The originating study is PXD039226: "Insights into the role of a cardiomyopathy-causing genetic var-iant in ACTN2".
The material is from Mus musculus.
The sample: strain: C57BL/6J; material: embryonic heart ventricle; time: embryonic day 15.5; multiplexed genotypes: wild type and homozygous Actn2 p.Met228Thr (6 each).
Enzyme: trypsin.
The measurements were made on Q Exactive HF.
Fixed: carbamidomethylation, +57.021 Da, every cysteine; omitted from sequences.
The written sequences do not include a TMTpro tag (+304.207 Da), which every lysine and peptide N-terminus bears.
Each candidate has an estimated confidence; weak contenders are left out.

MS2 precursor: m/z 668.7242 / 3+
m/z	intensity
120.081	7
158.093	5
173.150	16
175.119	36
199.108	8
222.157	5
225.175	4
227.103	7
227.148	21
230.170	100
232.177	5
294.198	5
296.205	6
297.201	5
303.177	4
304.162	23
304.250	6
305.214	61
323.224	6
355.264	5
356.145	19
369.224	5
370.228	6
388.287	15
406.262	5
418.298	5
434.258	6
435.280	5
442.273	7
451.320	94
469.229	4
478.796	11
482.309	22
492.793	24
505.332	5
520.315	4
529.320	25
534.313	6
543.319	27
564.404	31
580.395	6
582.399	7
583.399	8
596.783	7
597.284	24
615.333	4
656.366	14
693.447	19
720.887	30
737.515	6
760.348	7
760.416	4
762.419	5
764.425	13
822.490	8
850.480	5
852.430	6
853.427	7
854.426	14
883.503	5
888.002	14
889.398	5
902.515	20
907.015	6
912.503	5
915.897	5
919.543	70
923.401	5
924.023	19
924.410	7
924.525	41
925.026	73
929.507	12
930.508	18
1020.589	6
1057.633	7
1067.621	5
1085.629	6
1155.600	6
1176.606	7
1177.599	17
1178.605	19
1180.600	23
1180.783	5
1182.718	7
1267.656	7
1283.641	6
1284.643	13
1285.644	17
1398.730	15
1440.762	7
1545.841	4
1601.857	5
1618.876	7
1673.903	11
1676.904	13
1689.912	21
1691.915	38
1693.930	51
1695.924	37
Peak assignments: 305.214 is cleaved tag, 356.145 is int(PEE), 451.320 is y1, 469.229 is int(PEEI), 492.793 is b3^2+, 534.313 is b4-18^2+, 543.319 is b4^2+, 564.404 is y2, 656.366 is b6^2+, 693.447 is y3, 720.887 is b7^2+, 737.515 is b1, 822.490 is y4, 902.515 is y5-17, 919.543 is y5, 1020.589 is y6, 1057.633 is a4, 1067.621 is b4-18, 1085.629 is b4, 1267.656 is y8, 1440.762 is b7
Candidate: KCSTPEEIK, probability 0.99
Molecular formula: C69[13C]21H153N15[15N]6O26S; Monoisotopic mass: 2003.1543 Da; Error: -1.8 ppm; Backbone bonds with an ion: 7 of 8; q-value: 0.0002; From protein: Destrin (Dstn, Q9R0P5)